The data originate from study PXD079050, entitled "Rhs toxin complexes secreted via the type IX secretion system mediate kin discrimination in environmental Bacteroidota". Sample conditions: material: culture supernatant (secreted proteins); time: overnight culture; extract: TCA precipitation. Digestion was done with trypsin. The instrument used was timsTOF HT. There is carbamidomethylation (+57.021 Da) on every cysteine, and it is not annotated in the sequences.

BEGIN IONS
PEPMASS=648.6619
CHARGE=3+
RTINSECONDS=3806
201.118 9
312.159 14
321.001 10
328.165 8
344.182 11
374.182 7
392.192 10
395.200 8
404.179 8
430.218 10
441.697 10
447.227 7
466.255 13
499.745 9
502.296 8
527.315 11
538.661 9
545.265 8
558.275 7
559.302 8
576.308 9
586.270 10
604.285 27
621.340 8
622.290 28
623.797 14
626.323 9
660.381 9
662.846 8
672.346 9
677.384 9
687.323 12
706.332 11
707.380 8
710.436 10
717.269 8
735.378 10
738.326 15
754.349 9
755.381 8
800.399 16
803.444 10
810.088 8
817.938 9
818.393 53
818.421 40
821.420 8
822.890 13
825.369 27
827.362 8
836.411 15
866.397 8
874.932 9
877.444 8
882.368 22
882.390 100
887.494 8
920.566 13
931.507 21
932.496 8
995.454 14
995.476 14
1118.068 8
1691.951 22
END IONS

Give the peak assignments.
395.200 [y3 +TM[Oxidation]K]; 312.159 [y5++ +DI]; 738.326 [y6 +D]; 825.369 [y7 +S]; 882.390 [y8 +G]; 441.697 [y8++]; 995.476 [y9 +L]; 622.290 [b5]; 735.378 [b6 +L]; 836.411 [b7 +T]; 404.179 [y7-H2O++]; 818.393 [y8-CH4SO]; 604.285 [b5-H2O]; 818.421 [b7-H2O]; 931.507 [b8-H2O]; 707.380 [a6]; 344.182 [internal LTE]

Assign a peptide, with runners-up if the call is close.
FLTEMLTILGSDDITM[Oxidation]K (very strong, 99%)